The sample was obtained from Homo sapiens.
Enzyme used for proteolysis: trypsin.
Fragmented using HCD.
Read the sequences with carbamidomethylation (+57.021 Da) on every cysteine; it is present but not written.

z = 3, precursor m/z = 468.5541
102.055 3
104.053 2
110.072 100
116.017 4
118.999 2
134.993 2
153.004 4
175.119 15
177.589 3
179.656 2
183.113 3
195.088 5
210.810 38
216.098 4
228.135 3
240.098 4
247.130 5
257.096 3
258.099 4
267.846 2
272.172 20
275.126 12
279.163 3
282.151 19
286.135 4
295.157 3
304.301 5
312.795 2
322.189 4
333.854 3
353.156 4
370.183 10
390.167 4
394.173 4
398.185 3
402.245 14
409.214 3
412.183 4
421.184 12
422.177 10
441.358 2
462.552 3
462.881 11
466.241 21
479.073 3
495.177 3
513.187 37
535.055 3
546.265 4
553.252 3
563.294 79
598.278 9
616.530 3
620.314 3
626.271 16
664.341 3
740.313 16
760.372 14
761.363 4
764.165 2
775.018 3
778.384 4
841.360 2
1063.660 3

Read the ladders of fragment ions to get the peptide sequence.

A neutral mass of 1402.640 Da follows from the precursor at m/z 468.5541 with charge 3+.

Reading from the C-terminal end, the y series starts at water plus a proton (19.018):
y1 175.119: +156.101 = R
y2 322.189: +147.070 = F
y3 409.214: +87.025 = S
y4 466.241: +57.027 = G
y5 563.294: +97.053 = P
y6 664.341: +101.047 = T
y7 778.384: +114.043 = N
Remaining mass between the last y ion and MH+: 625.26 = a gap (residues unknown)

Series: b; read from: N-terminus; start: a proton (1.007):
b2 195.088: +194.081 = perhaps G + H (order unknown)
b4 353.156: +158.068 = perhaps A + S, or G + T (order unknown)
b5 513.187: +160.031 = C(+57.02)
b6 626.271: +113.084 = L/I
b7 740.313: +114.042 = N
b8 841.360: +101.047 = T

From these steps alone: [194.081][158.068]CLNTPGSFR. L stands for leucine or isoleucine, which have the same mass.

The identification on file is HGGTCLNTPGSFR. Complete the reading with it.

The gap of 194.081 is HG, calculated 194.080.
The gap of 158.068 is GT, calculated 158.069.
Its calculated mass is 1402.641 Da, and the precursor gives 1402.640.

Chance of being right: 99%
Fragment matches: 110.072 immonium H, 563.294 y5, 513.187 b5, 466.241 y4, 282.151 y5(2+), 626.271 b6, 740.313 b7, 175.119 y1, 760.372 y7-H2O, 421.184 b8(2+), 462.881 prec-NH3(3+), 598.278 a6, 195.088 b2, 778.384 y7, 322.189 y2, 546.265 y5-NH3, 216.098 int. NT, 353.156 b4, 412.183 b8-H2O(2+), 761.363 y7-NH3, 664.341 y6, 462.552 prec-H2O(3+), 495.177 b5-H2O, 257.096 b5(2+), 409.214 y3, 228.135 int. LN, 841.360 b8